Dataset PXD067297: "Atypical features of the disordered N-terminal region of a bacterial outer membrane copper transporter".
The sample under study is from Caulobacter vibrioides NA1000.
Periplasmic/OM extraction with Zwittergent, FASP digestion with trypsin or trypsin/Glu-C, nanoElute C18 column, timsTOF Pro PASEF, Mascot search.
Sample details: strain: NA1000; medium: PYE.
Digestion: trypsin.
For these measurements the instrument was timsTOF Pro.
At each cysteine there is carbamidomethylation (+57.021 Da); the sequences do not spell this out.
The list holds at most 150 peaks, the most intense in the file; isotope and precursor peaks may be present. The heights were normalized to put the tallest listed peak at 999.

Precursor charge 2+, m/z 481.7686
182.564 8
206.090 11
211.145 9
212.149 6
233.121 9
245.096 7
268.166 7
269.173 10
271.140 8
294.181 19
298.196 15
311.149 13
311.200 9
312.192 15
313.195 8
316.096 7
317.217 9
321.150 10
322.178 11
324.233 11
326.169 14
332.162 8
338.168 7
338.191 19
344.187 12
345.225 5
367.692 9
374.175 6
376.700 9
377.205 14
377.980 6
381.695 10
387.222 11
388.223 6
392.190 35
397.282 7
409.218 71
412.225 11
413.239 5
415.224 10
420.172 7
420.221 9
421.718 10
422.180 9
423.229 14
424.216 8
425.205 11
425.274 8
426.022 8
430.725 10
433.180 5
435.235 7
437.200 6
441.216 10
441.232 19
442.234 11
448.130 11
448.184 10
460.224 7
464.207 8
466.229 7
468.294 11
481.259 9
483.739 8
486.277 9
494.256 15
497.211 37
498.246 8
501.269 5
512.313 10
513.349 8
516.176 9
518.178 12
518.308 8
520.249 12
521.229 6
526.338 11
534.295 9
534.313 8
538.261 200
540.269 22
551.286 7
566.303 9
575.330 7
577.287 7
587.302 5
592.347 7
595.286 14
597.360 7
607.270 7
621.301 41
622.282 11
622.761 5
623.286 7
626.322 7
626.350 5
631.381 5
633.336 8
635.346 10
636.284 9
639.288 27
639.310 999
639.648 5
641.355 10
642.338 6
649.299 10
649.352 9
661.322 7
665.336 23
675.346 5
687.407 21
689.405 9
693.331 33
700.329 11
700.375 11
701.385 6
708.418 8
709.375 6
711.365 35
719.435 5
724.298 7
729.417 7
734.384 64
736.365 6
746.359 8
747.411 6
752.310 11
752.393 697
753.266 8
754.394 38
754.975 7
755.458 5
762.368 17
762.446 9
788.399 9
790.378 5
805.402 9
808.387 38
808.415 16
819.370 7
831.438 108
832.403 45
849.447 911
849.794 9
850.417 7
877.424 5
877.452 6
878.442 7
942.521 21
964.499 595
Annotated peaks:
639.310	y5
849.447	y7
752.393	y6
538.261	y4
831.438	y7-H2O
409.218	y3
734.384	y6-H2O
621.301	y5-H2O
392.190	y3-NH3
441.232	int(PLTE)
294.181	int(PLT-H2O)
312.192	int(PLT)
311.149	y5-H2O 2+
520.249	y4-H2O
442.234	int(PLTE) 13C
622.282	y5-NH3
211.145	b2
367.692	y6-H2O 2+
376.700	y6 2+
425.274	b4
397.282	a4
623.286	y5-NH3 13C
Suggested sequence: LPLTEAYR
Probability: 0.99
Molecular formula: C44H71N11O13 | Theoretical neutral mass: 961.5233 Da | Mass error: -0.7 ppm | Cleavages seen: 5 of 7 | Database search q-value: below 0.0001 | Source protein: Leucyl aminopeptidase (CCNA_03032, A0A0H3CDR6) | Location: 382-389 | Taxon: Caulobacter vibrioides